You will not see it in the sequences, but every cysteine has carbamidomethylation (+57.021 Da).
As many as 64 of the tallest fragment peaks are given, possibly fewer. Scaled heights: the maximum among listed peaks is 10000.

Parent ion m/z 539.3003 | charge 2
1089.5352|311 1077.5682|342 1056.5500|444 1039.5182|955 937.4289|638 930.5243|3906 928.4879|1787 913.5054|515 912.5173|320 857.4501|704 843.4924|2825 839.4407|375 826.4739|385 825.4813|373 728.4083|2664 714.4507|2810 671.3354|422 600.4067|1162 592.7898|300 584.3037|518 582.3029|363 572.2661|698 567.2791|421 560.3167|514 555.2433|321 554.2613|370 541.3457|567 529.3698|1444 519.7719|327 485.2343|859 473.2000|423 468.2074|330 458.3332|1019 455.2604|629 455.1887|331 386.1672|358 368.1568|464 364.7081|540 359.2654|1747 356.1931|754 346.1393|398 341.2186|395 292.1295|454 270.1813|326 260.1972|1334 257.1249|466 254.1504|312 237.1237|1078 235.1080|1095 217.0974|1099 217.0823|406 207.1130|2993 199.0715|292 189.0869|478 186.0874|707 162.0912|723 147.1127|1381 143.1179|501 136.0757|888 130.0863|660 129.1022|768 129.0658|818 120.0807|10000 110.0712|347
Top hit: FSENAAVVIK 0.99
Modifications: none
Monoisotopic mass: 1076.5866 Da
Precursor error: -0.5 ppm
Intensity explained: 65%
Cleavages seen: 9 of 9
Neutral mass: 1076.586 Da
Order not shown by the fragments: none
Interpreted peaks: immonium F (120.08), y1-H2O (129.10), y1-NH3 (130.09), y1 (147.11), int. NA (186.09), int. SE-CO (189.09), int. SE-H2O (199.07), a2 (207.11), int. SE (217.08), b2-H2O (217.10), b2 (235.11), int. NAA (257.12), y2 (260.20), int. AVV (270.18), int. AAVV (341.22), b3-H2O (346.14), int. NAAV (356.19), y3 (359.27), int. ENAA (386.17), y4 (458.33), y5 (529.37), y6 (600.41), y7 (714.45), y8-H2O (825.48), y8-NH3 (826.47), y8 (843.49), y9-H2O (912.52), y9-NH3 (913.51), y9 (930.52)

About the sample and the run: Protease used: trypsin. Acquired on Orbitrap Exploris 480.